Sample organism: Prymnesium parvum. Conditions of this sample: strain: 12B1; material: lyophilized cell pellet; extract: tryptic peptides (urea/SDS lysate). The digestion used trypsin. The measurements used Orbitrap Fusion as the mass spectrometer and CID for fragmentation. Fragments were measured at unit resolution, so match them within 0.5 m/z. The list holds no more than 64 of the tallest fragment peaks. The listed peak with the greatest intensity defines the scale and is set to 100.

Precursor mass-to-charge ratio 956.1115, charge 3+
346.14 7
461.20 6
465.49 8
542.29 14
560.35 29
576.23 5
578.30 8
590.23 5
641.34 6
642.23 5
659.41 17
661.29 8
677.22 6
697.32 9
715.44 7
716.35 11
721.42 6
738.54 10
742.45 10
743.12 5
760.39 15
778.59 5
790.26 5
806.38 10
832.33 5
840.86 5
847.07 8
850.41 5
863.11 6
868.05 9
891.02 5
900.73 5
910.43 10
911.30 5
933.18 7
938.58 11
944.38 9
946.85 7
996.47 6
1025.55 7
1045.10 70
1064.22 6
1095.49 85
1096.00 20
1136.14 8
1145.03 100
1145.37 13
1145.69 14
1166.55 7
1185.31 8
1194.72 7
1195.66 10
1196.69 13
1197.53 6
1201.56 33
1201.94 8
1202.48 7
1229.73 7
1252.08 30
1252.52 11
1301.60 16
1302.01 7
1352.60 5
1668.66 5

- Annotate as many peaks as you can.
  {"y6+": 738.54, "y8+ +GD": 910.43, "y9+ +D": 1025.55, "y10+ +C(+57.02)": 1185.31, "y17++": 996.47, "y18++ +P": 1045.10, "y18+++": 697.32, "y19++ +T": 1095.49, "y20++ +V": 1145.03, "y21++ +L": 1201.56, "y22++ +T": 1252.08, "y23++ +V": 1301.60, "y23+++": 868.05, "b5+": 578.30, "b6+ +V": 677.22, "b7+ +T": 778.59, "y6-NH3+": 721.42, "y20-H2O++": 1136.14, "b3-H2O+": 346.14, "b5-H2O+": 560.35, "b6-H2O+": 659.41, "b7-H2O+": 760.39, "y8+ isotope": 911.30}

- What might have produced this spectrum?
  YTVTLVTPEGEKSFEC(+57.02)DGDTYVLDK [0.99]